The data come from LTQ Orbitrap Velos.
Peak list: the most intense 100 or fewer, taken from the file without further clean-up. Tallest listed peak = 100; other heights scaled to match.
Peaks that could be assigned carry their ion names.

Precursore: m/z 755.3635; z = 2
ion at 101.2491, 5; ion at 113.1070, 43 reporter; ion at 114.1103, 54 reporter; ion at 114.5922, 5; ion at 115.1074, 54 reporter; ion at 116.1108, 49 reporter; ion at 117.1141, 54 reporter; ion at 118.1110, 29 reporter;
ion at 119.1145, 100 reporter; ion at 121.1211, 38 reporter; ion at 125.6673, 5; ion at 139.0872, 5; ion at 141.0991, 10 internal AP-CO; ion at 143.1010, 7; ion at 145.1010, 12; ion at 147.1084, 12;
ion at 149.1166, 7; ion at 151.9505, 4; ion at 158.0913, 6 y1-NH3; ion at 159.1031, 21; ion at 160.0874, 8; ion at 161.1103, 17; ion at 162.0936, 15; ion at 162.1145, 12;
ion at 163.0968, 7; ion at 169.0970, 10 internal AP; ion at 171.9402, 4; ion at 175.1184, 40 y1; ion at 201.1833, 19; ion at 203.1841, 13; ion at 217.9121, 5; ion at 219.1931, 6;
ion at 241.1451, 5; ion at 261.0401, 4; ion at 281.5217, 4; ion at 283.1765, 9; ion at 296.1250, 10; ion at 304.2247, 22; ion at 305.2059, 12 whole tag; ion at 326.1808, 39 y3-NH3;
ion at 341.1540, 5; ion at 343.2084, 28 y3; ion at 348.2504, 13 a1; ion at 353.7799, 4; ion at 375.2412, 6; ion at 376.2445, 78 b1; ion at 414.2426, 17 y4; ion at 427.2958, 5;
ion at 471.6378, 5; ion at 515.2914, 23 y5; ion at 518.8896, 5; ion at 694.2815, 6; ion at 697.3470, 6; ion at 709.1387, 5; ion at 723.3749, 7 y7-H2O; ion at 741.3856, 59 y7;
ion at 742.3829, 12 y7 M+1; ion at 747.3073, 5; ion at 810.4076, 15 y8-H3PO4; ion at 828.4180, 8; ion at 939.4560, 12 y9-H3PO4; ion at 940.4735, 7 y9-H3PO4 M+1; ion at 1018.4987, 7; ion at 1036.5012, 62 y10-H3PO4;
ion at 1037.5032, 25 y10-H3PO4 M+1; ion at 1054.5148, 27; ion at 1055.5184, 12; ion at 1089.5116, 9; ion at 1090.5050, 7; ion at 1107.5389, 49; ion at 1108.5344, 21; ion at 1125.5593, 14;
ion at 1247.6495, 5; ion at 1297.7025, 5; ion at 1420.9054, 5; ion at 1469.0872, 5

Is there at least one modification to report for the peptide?
Yes. Present: an iTRAQ 8-plex tag on the N-terminus and phosphorylation on S4.

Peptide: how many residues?
11 residues long.

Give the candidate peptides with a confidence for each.
[iTRAQ8plex]-APES[Phospho]PETAPAR
Confidence: 99%

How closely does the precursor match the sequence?
Calculation gives m/z 755.3662, hence an error of -3.6 ppm.

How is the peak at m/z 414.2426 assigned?
The m/z 414.2426 peak is y4, meaning the last 4 residues (APAR), charge 1+.

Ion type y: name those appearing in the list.
y1, y3, y4, y5 and y7.